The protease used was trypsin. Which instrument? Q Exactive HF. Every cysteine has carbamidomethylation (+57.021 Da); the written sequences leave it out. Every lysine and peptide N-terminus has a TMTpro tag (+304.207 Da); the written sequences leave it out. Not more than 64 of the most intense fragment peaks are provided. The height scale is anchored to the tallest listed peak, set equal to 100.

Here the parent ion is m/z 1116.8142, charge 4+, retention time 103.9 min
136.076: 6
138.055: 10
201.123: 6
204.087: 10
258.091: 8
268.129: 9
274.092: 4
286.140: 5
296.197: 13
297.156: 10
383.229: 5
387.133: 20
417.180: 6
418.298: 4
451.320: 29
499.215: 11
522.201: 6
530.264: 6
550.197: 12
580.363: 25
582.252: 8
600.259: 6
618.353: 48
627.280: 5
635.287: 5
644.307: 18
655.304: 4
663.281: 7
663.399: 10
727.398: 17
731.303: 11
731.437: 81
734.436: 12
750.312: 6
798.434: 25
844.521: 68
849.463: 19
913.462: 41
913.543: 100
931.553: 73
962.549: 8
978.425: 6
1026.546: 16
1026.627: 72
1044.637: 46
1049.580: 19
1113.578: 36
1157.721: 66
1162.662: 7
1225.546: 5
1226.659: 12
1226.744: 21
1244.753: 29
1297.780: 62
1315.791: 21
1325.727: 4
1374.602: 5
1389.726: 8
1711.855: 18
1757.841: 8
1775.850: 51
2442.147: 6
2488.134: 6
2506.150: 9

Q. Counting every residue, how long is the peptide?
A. A total of 35 residues.

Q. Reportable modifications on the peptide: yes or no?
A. Yes: oxidation on M33.

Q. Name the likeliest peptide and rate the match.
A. NAQLLSLISAPSTMLNPAQSDTMPCEYLSLDAM[Oxidation]EK
Certainty: almost certain, 99%

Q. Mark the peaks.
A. imm(Y) 136.076 | internal-LS 201.123 | internal-PC 258.091 | internal-PST-H2O 268.129 | internal-PST 286.140 | internal-PAQ 297.156 | internal-PCE 387.133 | internal-PSTM 417.180 | y1 451.320 | internal-PAQSD 499.215 | internal-PSTML 530.264 | internal-PCEY 550.197 | y2 580.363 | internal-PAQSDT 600.259 | b3 618.353 | internal-PSTMLN 644.307 | internal-PCEYL 663.281 | y3-CH4SO 663.399 | y3 727.398 | b4 731.437 | y4-CH4SO 734.436 | internal-PCEYLS 750.312 | y4 798.434 | b5 844.521 | y5-CH4SO 849.463 | y5 913.462 | b6-H2O 913.543 | b6 931.553 | y6-CH4SO 962.549 | y6 1026.546 | b7-H2O 1026.627 | b7 1044.637 | y7-CH4SO 1049.580 | y7 1113.578 | b8 1157.721 | y8-CH4SO 1162.662 | y8 1226.659 | b9-H2O 1226.744 | b9 1244.753 | b10-H2O 1297.780 | b10 1315.791 | y9-CH4SO 1325.727 | y9 1389.726 | y12-CH4SO 1711.855 | y12-H2O 1757.841 | y12 1775.850 | y19-CH4SO 2442.147 | y19-H2O 2488.134 | y19 2506.150

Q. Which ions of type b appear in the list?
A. b3, b4, b5, b6, b7, b8, b9 and b10.